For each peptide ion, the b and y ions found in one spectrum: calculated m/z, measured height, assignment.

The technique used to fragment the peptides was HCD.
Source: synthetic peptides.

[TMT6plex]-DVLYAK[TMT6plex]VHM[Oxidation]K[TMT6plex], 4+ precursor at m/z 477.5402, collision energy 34
BEGIN PEAKS
262.159  10 = y_2^2
330.689  90 = y_3^2
345.197  100 = b_1
376.276  300 = y_1
380.223  10 = y_4^2
444.266  250 = b_2
462.283  210 = b_8^3
521.655  10 = y_9^3
523.311  140 = y_2
557.350  320 = b_3
558.852  40 = y_5^2
574.858  999 = b_6^2
594.370  50 = y_6^2
624.392  719 = b_7^2
660.370  50 = y_3
675.902  20 = y_7^2
692.921  30 = b_8^2
720.413  120 = b_4
766.439  10 = b_9^2
791.450  20 = b_5
END PEAKS

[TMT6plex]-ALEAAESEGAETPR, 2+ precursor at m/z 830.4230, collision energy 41
BEGIN PEAKS
175.119  300 = y_1
272.172  460 = y_2
301.207  999 = b_1
373.219  300 = y_3
414.291  430 = b_2
502.262  50 = y_4
543.334  749 = b_3
573.299  50 = y_5
614.371  549 = b_4
630.321  390 = y_6
685.408  480 = b_5
759.363  50 = y_7
814.451  410 = b_6
846.395  260 = y_8
901.483  140 = b_7
975.438  70 = y_9
1030.525  90 = b_8
1046.475  120 = y_10
1087.547  170 = b_9
1117.512  220 = y_11
1158.584  80 = b_10
1246.555  120 = y_12
1287.627  50 = b_11
1359.639  110 = y_13
END PEAKS

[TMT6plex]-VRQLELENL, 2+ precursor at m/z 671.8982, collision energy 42
BEGIN PEAKS
132.102  100 = y_1
246.145  80 = y_2
329.239  90 = b_1
363.745  90 = b_4^2
428.266  999 = b_5^2
484.808  230 = b_6^2
485.340  130 = b_2
549.329  470 = b_7^2
606.351  150 = b_8^2
613.398  40 = b_3
726.482  50 = b_4
855.525  350 = b_5
968.609  60 = b_6
1014.558  20 = y_8
1097.652  70 = b_7
1211.695  20 = b_8
END PEAKS

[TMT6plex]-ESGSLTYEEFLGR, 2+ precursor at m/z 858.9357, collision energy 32
BEGIN PEAKS
175.119  639 = y_1
232.140  220 = y_2
345.224  150 = y_3
359.213  999 = b_1
446.245  330 = b_2
492.293  789 = y_4
503.266  210 = b_3
590.298  440 = b_4
621.336  639 = y_5
703.382  490 = b_5
750.378  130 = y_6
804.430  739 = b_6
913.441  210 = y_7
967.493  280 = b_7
1014.489  270 = y_8
1096.536  440 = b_8
1127.573  150 = y_9
1214.605  110 = y_10
1225.579  609 = b_9
1271.627  240 = y_11
1358.659  639 = y_12
1372.647  210 = b_10
1485.731  70 = b_11
1542.753  160 = b_12
END PEAKS

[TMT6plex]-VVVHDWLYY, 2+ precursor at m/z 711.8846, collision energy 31
BEGIN PEAKS
329.239  20 = b_1
332.721  80 = b_4^2
345.145  60 = y_2
390.234  999 = b_5^2
428.307  40 = b_2
483.274  759 = b_6^2
527.375  130 = b_3
539.816  440 = b_7^2
621.348  50 = b_8^2
664.434  60 = b_4
779.461  180 = b_5
965.541  30 = b_6
1078.625  30 = b_7
END PEAKS

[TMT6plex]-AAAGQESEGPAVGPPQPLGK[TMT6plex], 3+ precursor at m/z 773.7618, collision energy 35
BEGIN PEAKS
273.694  20 = y_3^2
301.207  100 = b_1
322.221  40 = y_4^2
372.244  100 = b_2
376.276  300 = y_1
433.297  250 = y_2
443.282  150 = b_3
483.303  480 = y_7^2
500.303  70 = b_4
546.381  90 = y_3
628.362  220 = b_5
643.434  999 = y_4
757.404  330 = b_6
771.493  40 = y_5
844.436  130 = b_7
868.545  260 = y_6
965.598  340 = y_7
973.479  310 = b_8
1022.620  370 = y_8
1030.500  480 = b_9
1198.590  240 = b_11
1297.659  100 = b_12
1354.680  110 = b_13
END PEAKS

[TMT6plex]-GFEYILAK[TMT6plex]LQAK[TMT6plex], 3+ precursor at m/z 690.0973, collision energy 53
BEGIN PEAKS
287.192  410 = b_1
376.276  340 = y_1
434.260  360 = b_2
447.313  250 = y_2
563.303  999 = b_3
575.371  120 = y_3
688.456  90 = y_4
690.918  20 = b_8^2
726.366  669 = b_4
839.450  300 = b_5
952.534  130 = b_6
1023.571  60 = b_7
END PEAKS

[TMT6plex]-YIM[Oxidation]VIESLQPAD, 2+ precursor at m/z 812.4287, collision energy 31
BEGIN PEAKS
134.045  20 = y_1
205.082  70 = y_2
302.135  999 = y_3
430.193  40 = y_4
506.318  30 = b_2
653.353  100 = b_3
752.421  270 = b_4
759.352  60 = y_7
865.505  150 = b_5
994.548  160 = b_6
1081.580  130 = b_7
1194.664  110 = b_8
1322.723  290 = b_9
END PEAKS

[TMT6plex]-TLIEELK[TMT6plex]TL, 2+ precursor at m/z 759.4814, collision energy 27
BEGIN PEAKS
331.218  400 = b_1
444.302  410 = b_2
557.386  400 = b_3
590.407  170 = y_3
643.410  999 = b_7^2
686.429  280 = b_4
693.934  689 = b_8^2
815.471  170 = b_5
832.534  240 = y_5
928.555  100 = b_6
961.577  260 = y_6
1074.661  180 = y_7
1187.745  160 = y_8
END PEAKS

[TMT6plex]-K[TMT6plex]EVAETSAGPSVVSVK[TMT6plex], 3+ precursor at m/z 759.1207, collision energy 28
BEGIN PEAKS
358.739  60 = b_2^2
376.276  310 = y_1
408.273  60 = b_3^2
443.792  60 = b_4^2
472.803  210 = y_7^2
475.344  160 = y_2
501.313  80 = y_8^2
508.313  190 = b_5^2
536.832  40 = y_9^2
558.837  280 = b_6^2
562.376  679 = y_3
580.348  30 = y_10^2
602.353  400 = b_7^2
637.871  589 = b_8^2
661.445  679 = y_4
666.382  999 = b_9^2
695.393  50 = y_12^2
714.909  50 = b_10^2
758.425  739 = b_11^2
760.513  140 = y_5
807.959  280 = b_12^2
847.545  100 = y_6
857.493  270 = b_13^2
901.009  70 = b_14^2
944.598  250 = y_7
1001.619  240 = y_8
1015.619  30 = b_5
1072.656  50 = y_9
1116.667  50 = b_6
1159.688  40 = y_10
1203.698  40 = b_7
1274.736  90 = b_8
1331.757  140 = b_9
END PEAKS

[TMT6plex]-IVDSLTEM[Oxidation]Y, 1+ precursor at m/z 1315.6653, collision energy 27
BEGIN PEAKS
329.117  20 = y_2
343.254  170 = b_1
442.323  200 = b_2
557.350  769 = b_3
559.207  20 = y_4
644.382  280 = b_4
757.466  639 = b_5
858.513  529 = b_6
973.418  50 = y_8
987.556  999 = b_7
1134.591  470 = b_8
END PEAKS

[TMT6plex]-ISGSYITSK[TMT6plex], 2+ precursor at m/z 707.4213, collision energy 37
BEGIN PEAKS
343.254  999 = b_1
376.276  519 = y_1
430.286  360 = b_2
463.308  559 = y_2
487.308  220 = b_3
564.355  819 = y_3
574.340  410 = b_4
677.440  340 = y_4
737.403  559 = b_5
840.503  160 = y_5
850.487  400 = b_6
927.535  90 = y_6
951.535  170 = b_7
984.556  190 = y_7
1038.567  80 = b_8
1071.588  619 = y_8
END PEAKS